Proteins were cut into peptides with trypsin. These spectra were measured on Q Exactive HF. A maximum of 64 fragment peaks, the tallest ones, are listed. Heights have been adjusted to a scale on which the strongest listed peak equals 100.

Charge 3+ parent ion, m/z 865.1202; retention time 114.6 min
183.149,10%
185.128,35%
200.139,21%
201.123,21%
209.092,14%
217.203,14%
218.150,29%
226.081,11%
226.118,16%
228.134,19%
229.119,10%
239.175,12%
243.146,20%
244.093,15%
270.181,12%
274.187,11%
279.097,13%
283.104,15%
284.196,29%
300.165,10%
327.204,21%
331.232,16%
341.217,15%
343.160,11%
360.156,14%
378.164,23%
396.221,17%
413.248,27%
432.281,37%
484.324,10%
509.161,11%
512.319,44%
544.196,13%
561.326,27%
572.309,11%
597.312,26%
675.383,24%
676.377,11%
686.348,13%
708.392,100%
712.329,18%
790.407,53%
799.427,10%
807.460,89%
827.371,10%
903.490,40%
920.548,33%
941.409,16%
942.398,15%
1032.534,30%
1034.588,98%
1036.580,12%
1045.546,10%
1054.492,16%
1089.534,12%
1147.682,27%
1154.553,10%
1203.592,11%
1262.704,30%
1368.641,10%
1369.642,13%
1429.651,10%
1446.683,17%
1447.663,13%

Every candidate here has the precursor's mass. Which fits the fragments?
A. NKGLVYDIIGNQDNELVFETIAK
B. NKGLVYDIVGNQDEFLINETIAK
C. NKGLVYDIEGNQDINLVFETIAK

C
The b and y ion matches total 14 for A, 11 for B and 20 for C.

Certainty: 0.99
Peak identities: 185.128 = internal-IA | 200.139 = y2-H2O | 201.123 = y2-NH3 | 218.150 = y2 | 226.118 = b2-NH3 | 228.134 = internal-IN | 229.119 = internal-DI | 243.146 = b2 | 244.093 = internal-QD | 270.181 = internal-GLV | 279.097 = internal-YD | 300.165 = b3 | 327.204 = internal-NLV | 331.232 = y3 | 341.217 = internal-INL | 343.160 = internal-DIN | 378.164 = internal-VYD | 396.221 = b4-NH3 | 413.248 = b4 | 432.281 = y4 | 484.324 = a5 | 512.319 = b5 | 561.326 = y5 | 675.383 = b6 | 708.392 = y6 | 790.407 = b7 | 807.460 = y7 | 903.490 = b8 | 920.548 = y8 | 1032.534 = b9 | 1034.588 = y9 | 1147.682 = y10 | 1203.592 = b11 | 1262.704 = y11 | 1429.651 = b13-NH3 | 1446.683 = b13